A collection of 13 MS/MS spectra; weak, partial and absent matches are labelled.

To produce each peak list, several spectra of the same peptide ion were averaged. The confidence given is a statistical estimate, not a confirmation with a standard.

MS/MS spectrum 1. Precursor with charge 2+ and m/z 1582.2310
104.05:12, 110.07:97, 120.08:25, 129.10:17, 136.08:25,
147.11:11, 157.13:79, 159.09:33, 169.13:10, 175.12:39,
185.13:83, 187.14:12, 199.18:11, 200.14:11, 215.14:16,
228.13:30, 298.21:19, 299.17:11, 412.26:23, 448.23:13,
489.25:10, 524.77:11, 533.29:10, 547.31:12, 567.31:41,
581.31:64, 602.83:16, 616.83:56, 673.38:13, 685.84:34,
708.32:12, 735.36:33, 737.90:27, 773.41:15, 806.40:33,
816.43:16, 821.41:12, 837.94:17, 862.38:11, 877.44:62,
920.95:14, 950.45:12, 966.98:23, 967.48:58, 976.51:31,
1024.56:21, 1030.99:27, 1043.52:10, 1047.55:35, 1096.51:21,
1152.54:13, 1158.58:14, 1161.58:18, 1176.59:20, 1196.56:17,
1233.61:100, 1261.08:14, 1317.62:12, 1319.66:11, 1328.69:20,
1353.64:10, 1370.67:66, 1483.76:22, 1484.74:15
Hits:
  TFGH[Oxidation]AIEAEMGYGNWLHGEAVAAGMVMAAR [0.95]
Molecular formula: C138H207N39O41S3 | Calculated mass: 3162.4474 Da | Residues the ladder does not order: T1-A5, A8-E9, G11-Y12, G13-W15, G24-M25, M27-A29
Interpreted peaks: 104.05 [imm M]; 110.07 [imm H]; 120.08 [imm F]; 136.08 [imm Y]; 157.13 [internal AI-CO]; 159.09 [imm W]; 175.12 [y1]; 185.13 [internal AI]; 299.17 [internal VAAG]; 448.23 [y4]; 547.31 [y5]; 735.36 [y7]; 806.40 [y8]; 877.44 [y9]; 920.95 [y18^2]; 976.51 [y10]; 1030.99 [y20^2]; 1047.55 [y11]; 1096.51 [y21^2]; 1158.58 [y12-H2O]; 1176.59 [y12]; 1196.56 [y23^2]; 1233.61 [y13]; 1261.08 [y24^2]; 1317.62 [y25^2]; 1353.64 [y14-NH3]; 1370.67 [y14]; 1483.76 [y15]; 1484.74 [y15 M+1]

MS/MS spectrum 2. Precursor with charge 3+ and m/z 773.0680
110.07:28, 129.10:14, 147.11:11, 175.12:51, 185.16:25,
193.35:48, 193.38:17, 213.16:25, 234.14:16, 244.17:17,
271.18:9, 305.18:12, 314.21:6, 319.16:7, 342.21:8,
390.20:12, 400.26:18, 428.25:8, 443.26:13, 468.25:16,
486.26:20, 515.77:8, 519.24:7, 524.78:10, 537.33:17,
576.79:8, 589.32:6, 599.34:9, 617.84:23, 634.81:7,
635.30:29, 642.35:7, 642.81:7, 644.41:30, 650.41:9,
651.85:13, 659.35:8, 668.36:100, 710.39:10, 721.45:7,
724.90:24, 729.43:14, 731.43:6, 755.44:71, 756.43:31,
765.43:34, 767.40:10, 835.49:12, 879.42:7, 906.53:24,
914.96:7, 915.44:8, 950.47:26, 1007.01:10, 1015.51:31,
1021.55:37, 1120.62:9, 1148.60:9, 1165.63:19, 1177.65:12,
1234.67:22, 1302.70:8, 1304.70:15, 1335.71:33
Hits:
  RLHESGALTTVHPENDAAIASK [0.90]
Molecular formula: C98H161N31O34 | Calculated mass: 2316.1822 Da | Residues the ladder does not order: R1-V11, P13-D16
Interpreted peaks: 110.07 [imm H]; 129.10 [y1-H2O]; 147.11 [y1]; 234.14 [y2]; 305.18 [y3]; 524.78 [b10-H2O^2]; 576.79 [y11^2]; 651.85 [b12^2]; 767.40 [parent-NH3^3]; 879.42 [b16^2]; 914.96 [b17^2]; 915.44 [b17^2 M+1]; 950.47 [b18^2]; 1007.01 [b19^2]; 1015.51 [y10]; 1148.60 [b11-NH3]; 1165.63 [b11]; 1302.70 [b12]

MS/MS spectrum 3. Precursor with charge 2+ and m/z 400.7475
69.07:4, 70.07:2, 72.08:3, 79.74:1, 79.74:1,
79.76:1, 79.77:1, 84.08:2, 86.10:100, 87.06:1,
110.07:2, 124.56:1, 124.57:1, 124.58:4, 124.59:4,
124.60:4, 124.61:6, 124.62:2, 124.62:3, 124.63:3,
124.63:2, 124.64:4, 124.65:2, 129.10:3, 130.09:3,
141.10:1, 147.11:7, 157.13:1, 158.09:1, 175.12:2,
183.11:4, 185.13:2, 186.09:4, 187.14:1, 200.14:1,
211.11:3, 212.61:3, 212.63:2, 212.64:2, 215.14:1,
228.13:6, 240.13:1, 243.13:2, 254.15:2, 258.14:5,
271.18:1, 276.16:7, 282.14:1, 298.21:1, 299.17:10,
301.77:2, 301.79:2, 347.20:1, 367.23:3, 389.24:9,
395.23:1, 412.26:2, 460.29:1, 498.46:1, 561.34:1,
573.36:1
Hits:
  INALLEK [0.70]
  INAIIEK [0.25]
I/L variants: identical fragment masses.
Interpreted peaks, assuming the first: 84.08 [imm K-NH3]; 86.10 [imm L/I]; 87.06 [imm N]; 129.10 [y1-H2O]; 130.09 [y1-NH3]; 147.11 [y1]; 157.13 [internal AL-CO]; 158.09 [internal NA-CO]; 185.13 [internal AL]; 186.09 [internal NA]; 200.14 [a2]; 211.11 [b2-NH3]; 215.14 [internal LE-CO]; 228.13 [b2]; 243.13 [internal LE]; 258.14 [y2-H2O]; 271.18 [a3]; 276.16 [y2]; 282.14 [b3-NH3]; 298.21 [internal ALL]; 299.17 [b3]; 389.24 [y3]; 395.23 [b4-NH3]; 412.26 [b4]; 573.36 [y5]

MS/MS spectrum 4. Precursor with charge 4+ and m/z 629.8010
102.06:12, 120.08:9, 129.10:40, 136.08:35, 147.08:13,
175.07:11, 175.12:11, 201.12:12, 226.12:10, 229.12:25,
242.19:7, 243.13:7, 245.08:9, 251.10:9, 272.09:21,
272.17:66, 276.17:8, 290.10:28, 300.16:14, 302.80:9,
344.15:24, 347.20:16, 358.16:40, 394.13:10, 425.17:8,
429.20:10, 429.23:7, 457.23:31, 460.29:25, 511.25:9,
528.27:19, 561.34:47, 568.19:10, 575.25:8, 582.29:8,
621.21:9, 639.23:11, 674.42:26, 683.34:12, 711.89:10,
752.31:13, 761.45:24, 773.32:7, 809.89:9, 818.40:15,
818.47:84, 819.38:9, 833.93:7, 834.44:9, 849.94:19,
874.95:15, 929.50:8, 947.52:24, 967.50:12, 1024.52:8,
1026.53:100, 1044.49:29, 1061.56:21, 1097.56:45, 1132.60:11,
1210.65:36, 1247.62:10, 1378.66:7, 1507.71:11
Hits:
  SSDYDAIIKEM[Oxidation]DANEGSLTLATR [0.99]
Molecular formula: C104H170N28O42S | Calculated mass: 2515.1748 Da | Residues the ladder does not order: Y4-D5, I8-M11
Interpreted peaks: 102.06 [imm E]; 136.08 [imm Y]; 147.08 [a2]; 175.07 [b2]; 175.12 [y1]; 201.12 [internal SL]; 242.19 [internal IK]; 272.09 [b3-H2O]; 276.17 [y2]; 290.10 [b3]; 300.16 [internal DAI]; 347.20 [y3]; 394.13 [internal DYD]; 460.29 [y4]; 561.34 [y5]; 568.19 [b5]; 621.21 [b6-H2O]; 639.23 [b6]; 674.42 [y6]; 752.31 [b7]; 761.45 [y7]; 818.47 [y8]; 929.50 [y9-H2O]; 947.52 [y9]; 1061.56 [y10]; 1132.60 [y11]; 1247.62 [y12]

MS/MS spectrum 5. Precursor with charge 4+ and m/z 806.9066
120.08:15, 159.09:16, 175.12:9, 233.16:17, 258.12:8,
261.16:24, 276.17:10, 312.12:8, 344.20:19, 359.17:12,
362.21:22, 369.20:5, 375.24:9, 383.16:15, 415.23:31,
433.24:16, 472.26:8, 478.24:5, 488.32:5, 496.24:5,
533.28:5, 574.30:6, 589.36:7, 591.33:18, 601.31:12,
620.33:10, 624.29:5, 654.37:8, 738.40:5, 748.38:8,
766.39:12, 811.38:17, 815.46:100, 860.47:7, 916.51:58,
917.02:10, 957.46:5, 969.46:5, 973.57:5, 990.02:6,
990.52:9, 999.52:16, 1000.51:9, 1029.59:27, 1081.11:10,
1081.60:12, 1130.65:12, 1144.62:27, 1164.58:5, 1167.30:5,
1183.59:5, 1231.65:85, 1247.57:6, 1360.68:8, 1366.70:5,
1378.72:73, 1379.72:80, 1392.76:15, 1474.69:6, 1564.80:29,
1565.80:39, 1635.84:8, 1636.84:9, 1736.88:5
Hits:
  PQSLRDC[Carbamidomethyl]NEKLFTAWFSDLTPETLVTR [0.99]
Molecular formula: C143H222N38O45S | Calculated mass: 3223.5972 Da | Residues the ladder does not order: P1-Q2, S3-F12, P21-E22
Interpreted peaks: 120.08 [imm F]; 159.09 [imm W]; 175.12 [y1]; 233.16 [internal LF-CO]; 258.12 [internal AW]; 261.16 [internal LF]; 276.17 [y2]; 344.20 [internal LFT-H2O]; 359.17 [internal TAW]; 362.21 [internal LFT]; 375.24 [y3]; 433.24 [internal LFTA]; 472.26 [internal SLRD]; 488.32 [y4]; 589.36 [y5]; 815.46 [y7]; 916.51 [y8]; 990.02 [y17-H2O^2]; 990.52 [y17-H2O^2 M+1]; 1000.51 [y25^3]; 1029.59 [y9]; 1144.62 [y10]; 1231.65 [y11]; 1378.72 [y12]; 1379.72 [y12 M+1]; 1564.80 [y13]; 1565.80 [y13 M+1]; 1635.84 [y14]; 1636.84 [y14 M+1]; 1736.88 [y15]

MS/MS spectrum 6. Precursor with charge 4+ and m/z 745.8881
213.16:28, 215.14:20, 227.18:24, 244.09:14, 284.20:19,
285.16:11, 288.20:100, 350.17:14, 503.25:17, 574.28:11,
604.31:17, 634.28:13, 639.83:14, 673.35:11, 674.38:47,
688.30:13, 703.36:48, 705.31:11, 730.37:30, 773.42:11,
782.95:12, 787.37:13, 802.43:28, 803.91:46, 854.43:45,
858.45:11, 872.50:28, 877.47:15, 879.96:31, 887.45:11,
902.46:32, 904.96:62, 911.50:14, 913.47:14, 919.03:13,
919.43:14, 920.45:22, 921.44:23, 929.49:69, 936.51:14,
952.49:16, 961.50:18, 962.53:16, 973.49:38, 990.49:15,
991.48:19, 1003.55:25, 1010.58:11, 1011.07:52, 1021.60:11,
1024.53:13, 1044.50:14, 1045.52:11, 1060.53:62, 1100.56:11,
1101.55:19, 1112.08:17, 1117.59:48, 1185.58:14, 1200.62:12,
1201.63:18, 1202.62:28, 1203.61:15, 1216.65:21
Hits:
  LLEAKNSTAMLTTFNEVNMKPIMDLR [0.90]
Molecular formula: C129H218N34O40S3 | Calculated mass: 2979.5232 Da | Residues the ladder does not order: E3-M10, K20-D24, L25-R26
Interpreted peaks: 227.18 [b2]; 288.20 [y2]; 350.17 [internal TTF]; 673.35 [y11^2]; 730.37 [y12^2]; 803.91 [y13^2]; 854.43 [y14^2]; 872.50 [y7]; 904.96 [y15^2]; 952.49 [y16-H2O^2]; 961.50 [y16^2]; 1003.55 [y8]; 1100.56 [y9-NH3]; 1117.59 [y9]; 1216.65 [y10]

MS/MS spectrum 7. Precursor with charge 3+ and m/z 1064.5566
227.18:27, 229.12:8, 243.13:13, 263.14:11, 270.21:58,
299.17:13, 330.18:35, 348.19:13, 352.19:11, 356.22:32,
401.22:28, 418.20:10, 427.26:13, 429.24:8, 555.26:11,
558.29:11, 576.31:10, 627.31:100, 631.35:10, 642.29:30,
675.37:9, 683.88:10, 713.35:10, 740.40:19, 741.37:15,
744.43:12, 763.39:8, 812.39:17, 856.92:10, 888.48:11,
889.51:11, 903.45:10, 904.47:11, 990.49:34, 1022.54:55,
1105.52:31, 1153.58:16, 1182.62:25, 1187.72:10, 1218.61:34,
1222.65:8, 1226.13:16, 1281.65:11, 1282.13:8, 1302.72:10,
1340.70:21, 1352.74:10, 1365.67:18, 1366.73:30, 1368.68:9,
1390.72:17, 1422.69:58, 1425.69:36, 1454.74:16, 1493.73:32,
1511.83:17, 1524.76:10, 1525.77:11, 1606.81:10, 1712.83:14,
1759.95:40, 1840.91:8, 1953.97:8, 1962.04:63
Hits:
  [Propionamide]-LVEVTQSPSLLLQGMVGSQMPIAVSHGEGR [0.99]
Molecular formula: C137H231N39O44S2 | Calculated mass: 3190.6479 Da | Residues the ladder does not order: L1-V2, E3-V4, T5-Q6, P8-L11, G14-M15, P21-I22, G27-R30
Interpreted peaks: 299.17 [internal LQG]; 418.20 [y4]; 429.24 [internal VEVT]; 555.26 [y5]; 642.29 [y6]; 713.35 [y14^2]; 741.37 [y7]; 812.39 [y8]; 856.92 [y17^2]; 1022.54 [y10]; 1153.58 [y11]; 1182.62 [y23^2]; 1226.13 [y24^2]; 1281.65 [y12]; 1340.70 [y26^2]; 1368.68 [y13]; 1425.69 [y14]; 1454.74 [y28^2]; 1524.76 [y15]; 1525.77 [y15 M+1]; 1712.83 [y17]; 1840.91 [y18]; 1953.97 [y19]

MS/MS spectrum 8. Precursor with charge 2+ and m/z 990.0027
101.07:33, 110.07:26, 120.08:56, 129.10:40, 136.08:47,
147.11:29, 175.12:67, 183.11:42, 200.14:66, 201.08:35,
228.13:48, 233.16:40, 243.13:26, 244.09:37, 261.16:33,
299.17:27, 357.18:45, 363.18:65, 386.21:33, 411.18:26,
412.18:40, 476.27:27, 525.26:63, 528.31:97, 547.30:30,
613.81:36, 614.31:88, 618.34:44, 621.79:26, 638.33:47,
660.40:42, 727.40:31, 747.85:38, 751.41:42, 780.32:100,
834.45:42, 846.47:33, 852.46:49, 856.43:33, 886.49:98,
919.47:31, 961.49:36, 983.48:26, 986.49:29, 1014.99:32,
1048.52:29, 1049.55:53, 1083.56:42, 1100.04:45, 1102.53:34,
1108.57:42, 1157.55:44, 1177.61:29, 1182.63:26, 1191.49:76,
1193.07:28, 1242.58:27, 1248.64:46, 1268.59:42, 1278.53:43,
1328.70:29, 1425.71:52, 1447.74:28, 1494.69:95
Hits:
  FLNNPERFDADGTLTLR [0.90]
Molecular formula: C87H135N25O28 | Calculated mass: 1977.9908 Da | Residues the ladder does not order: F1-L2, N3-R7, A10-D11, G12-L16
Interpreted peaks: 120.08 [imm F]; 175.12 [y1]; 233.16 [a2]; 261.16 [b2]; 660.40 [y6]; 846.47 [y8]; 961.49 [y9]; 1108.57 [y10]

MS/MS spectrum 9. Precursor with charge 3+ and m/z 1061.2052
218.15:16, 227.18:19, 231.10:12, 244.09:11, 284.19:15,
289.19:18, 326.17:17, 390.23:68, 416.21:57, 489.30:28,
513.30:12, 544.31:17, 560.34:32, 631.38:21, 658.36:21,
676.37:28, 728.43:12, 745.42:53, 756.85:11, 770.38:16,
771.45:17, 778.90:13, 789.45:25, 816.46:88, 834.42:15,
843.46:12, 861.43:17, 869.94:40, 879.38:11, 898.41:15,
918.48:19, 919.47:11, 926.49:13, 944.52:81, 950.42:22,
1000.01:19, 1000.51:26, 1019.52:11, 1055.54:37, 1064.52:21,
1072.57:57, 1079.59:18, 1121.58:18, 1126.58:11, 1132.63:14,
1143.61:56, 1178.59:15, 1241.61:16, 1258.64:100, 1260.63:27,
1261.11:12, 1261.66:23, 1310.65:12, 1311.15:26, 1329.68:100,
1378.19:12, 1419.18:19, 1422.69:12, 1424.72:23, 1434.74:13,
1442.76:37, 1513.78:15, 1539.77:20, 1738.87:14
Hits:
  LLGTQYISKQEYDQ[Deamidated]ALADAQQANAAVTAAK [0.99]
Molecular formula: C138H221N37O49 | Calculated mass: 3180.5939 Da | Residues the ladder does not order: G3-Q5, S8-Q10, E11-D13, A29-K30
Interpreted peaks: 218.15 [y2]; 227.18 [b2]; 289.19 [y3]; 390.23 [y4]; 489.30 [y5]; 513.30 [b5]; 560.34 [y6]; 631.38 [y7]; 658.36 [b6-H2O]; 676.37 [b6]; 745.42 [y8]; 789.45 [b7]; 816.46 [y9]; 944.52 [y10]; 1072.57 [y11]; 1126.58 [y12-NH3]; 1132.63 [b10]; 1143.61 [y12]; 1241.61 [y13-NH3]; 1258.64 [y13]; 1329.68 [y14]; 1442.76 [y15]; 1513.78 [y16]; 1539.77 [b13]

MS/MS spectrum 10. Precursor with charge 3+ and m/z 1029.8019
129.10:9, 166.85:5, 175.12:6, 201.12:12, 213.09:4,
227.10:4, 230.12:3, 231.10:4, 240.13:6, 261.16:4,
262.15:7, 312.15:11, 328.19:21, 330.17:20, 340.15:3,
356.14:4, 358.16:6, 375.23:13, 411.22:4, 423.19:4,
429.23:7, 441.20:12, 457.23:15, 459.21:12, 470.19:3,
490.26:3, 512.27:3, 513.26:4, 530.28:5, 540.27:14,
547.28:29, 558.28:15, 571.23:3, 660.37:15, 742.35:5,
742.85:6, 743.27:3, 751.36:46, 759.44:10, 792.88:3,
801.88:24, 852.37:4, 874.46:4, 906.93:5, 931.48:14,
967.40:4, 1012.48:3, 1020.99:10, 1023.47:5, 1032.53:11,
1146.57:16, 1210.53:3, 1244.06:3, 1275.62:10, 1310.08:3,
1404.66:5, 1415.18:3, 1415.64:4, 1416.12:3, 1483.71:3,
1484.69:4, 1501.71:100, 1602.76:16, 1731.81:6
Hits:
  EKDGAVEAEDR[Deamidated]VTIDFTGSVDGEEFEGGK [0.60]
Interpreted peaks: 129.10 [y1-H2O]; 240.13 [b2-H2O]; 261.16 [y3]; 356.14 [b3-NH3]; 852.37 [y8]; 967.40 [y9]; 1210.53 [y12]; 1415.64 [y27^2]; 1416.12 [y27^2 M+1]

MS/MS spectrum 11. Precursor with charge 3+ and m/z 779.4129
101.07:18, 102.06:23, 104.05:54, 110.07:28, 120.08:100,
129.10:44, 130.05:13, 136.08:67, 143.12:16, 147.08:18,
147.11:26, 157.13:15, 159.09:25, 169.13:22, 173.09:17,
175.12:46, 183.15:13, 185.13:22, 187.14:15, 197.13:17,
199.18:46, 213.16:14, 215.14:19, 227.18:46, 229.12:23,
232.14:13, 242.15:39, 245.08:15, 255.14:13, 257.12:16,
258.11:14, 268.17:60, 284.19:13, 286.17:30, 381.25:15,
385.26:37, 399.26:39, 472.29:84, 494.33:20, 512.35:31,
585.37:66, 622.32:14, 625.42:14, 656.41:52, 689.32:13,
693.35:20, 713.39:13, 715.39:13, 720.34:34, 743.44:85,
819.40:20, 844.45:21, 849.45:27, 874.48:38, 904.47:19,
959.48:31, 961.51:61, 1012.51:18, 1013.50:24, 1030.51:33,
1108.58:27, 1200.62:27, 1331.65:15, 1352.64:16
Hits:
  ATLLLLGMGLDEF[Deamidated]SMSAISIPR [0.99]
Molecular formula: C104H174N24O32S2 | Calculated mass: 2335.2167 Da | Residues the ladder does not order: A1-T2, G7-F13, I20-P21
Interpreted peaks: 102.06 [imm E]; 104.05 [imm M]; 120.08 [imm F]; 157.13 [internal AI-CO]; 173.09 [b2]; 175.12 [y1]; 185.13 [internal AI]; 187.14 [internal TL-CO]; 197.13 [internal TL-H2O]; 199.18 [internal LL-CO]; 215.14 [internal TL]; 227.18 [internal LL]; 229.12 [internal LD]; 245.08 [internal DE]; 255.14 [y2-NH3]; 268.17 [b3-H2O]; 284.19 [internal LLG]; 286.17 [b3]; 381.25 [b4-H2O]; 385.26 [y3]; 399.26 [b4]; 472.29 [y4]; 494.33 [b5-H2O]; 512.35 [b5]; 585.37 [y5]; 625.42 [b6]; 656.41 [y6]; 743.44 [y7]; 874.48 [y8]; 961.51 [y9]

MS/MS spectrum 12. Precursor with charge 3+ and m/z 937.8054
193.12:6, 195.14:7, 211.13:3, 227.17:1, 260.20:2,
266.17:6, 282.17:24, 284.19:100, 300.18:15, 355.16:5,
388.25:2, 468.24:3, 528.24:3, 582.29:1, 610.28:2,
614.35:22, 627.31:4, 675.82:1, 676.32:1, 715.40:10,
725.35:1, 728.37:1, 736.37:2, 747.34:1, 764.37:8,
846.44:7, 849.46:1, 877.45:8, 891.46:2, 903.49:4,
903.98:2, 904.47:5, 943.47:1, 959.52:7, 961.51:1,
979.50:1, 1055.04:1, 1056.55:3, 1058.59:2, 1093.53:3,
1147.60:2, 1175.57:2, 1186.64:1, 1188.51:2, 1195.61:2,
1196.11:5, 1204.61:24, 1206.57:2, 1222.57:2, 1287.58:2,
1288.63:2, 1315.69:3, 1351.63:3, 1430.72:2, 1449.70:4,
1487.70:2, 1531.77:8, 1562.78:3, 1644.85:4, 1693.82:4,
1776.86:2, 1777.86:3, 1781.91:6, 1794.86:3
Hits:
  M[Oxidation]QKDALNNVHITDEQVLMTPEQLK [0.99]
Molecular formula: C119H199N33O41S2 | Calculated mass: 2810.3943 Da | Residues the ladder does not order: M1-K3, D4-L6, N7-V9, P20-E21, L23-K24
Interpreted peaks: 260.20 [y2]; 355.16 [internal PEQ]; 388.25 [y3]; 468.24 [internal PEQL]; 614.35 [y5]; 715.40 [y6]; 846.44 [y7]; 891.46 [y15^2]; 959.52 [y8]; 1055.04 [y18^2]; 1058.59 [y9]; 1186.64 [y10]; 1195.61 [y21-H2O^2]; 1196.11 [y21-NH3^2]; 1204.61 [y21^2]; 1315.69 [y11]; 1430.72 [y12]; 1531.77 [y13]; 1644.85 [y14]; 1781.91 [y15]

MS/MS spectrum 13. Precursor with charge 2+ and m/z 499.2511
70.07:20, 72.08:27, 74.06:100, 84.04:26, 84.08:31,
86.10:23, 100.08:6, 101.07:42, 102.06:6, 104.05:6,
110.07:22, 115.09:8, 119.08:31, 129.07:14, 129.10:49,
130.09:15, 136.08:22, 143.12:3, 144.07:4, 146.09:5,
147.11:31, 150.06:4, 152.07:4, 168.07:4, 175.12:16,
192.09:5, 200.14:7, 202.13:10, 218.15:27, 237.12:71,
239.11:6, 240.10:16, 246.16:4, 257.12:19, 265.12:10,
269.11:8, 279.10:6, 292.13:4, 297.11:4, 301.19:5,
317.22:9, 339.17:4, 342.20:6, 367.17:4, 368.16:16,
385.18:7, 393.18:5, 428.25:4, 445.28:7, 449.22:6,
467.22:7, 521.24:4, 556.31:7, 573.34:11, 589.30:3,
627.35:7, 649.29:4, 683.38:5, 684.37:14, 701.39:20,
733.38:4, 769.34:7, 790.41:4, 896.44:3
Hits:
  TY[Dioxidation]QQQVAK [0.99]
Molecular formula: C42H68N12O16 | Calculated mass: 996.4876 Da | Residues the ladder does not order: none
Interpreted peaks: 72.08 [imm V]; 74.06 [a1]; 84.04 [imm Q-NH3]; 84.08 [imm K-NH3]; 101.07 [imm Q]; 129.10 [y1-H2O]; 130.09 [y1-NH3]; 136.08 [imm Y]; 147.11 [y1]; 200.14 [y2-H2O]; 218.15 [y2]; 269.11 [a2]; 279.10 [b2-H2O]; 297.11 [b2]; 317.22 [y3]; 385.18 [internal QQQ]; 428.25 [y4-NH3]; 445.28 [y4]; 556.31 [y5-NH3]; 573.34 [y5]; 684.37 [y6-NH3]; 701.39 [y6]; 896.44 [y7]

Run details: This sample is of Escherichia coli origin. MS2 fragmentation method: HCD.